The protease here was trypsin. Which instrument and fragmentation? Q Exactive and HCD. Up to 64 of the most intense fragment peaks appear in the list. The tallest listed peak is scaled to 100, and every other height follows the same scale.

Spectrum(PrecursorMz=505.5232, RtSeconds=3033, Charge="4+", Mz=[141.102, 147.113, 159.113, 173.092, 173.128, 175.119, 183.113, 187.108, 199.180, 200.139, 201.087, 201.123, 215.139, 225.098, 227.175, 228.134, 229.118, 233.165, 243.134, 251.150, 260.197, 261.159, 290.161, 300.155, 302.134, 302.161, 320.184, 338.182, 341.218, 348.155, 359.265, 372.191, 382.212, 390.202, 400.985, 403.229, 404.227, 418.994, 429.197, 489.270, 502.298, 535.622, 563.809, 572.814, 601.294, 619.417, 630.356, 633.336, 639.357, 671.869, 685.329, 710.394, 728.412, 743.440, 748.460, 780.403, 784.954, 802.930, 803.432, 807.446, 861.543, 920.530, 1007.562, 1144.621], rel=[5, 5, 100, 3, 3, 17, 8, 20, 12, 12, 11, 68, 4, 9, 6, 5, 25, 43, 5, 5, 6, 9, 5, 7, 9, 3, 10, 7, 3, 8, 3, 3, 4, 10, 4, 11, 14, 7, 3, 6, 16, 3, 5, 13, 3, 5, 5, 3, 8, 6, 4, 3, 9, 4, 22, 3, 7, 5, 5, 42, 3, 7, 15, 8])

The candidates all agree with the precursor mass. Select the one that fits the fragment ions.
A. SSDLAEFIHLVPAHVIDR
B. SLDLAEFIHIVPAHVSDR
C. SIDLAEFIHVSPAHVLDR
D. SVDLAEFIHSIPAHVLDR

D, i.e. SVDLAEFIHSIPAHVLDR.

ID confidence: 0.99
Fragment annotation:
175.12  y1 +R
403.23  y3 +LD
502.30  y4 +V
639.36  y5 +H
320.18  y5++
710.39  y6 +A
807.45  y7 +P
404.23  y7++
920.53  y8 +I
1007.56  y9 +S
1144.62  y10 +H
572.81  y10++
382.21  y10+++
802.93  y14++
535.62  y14+++
187.11  b2 +SV
302.13  b3 +D
563.81  y10-H2O++
159.11  a2
173.09  int. AE-CO
173.13  int. SI-CO
183.11  int. SI-H2O
201.09  int. AE
201.12  int. SI
225.10  int. HS
229.12  int. DL
251.15  int. IH
300.16  int. DLA
338.18  int. IHS
348.16  int. AEF
429.20  int. DLAE
633.34  int. PAHVLD
803.43  y14++ iso1
Further peaks fit a co-eluting peptide: FIEIFVLK/2 at m/z 504.81, with y1 147.11, y2 260.20, b2 261.16, y3 359.27, b3 390.20, y5 619.42, y6 748.46, y7 861.54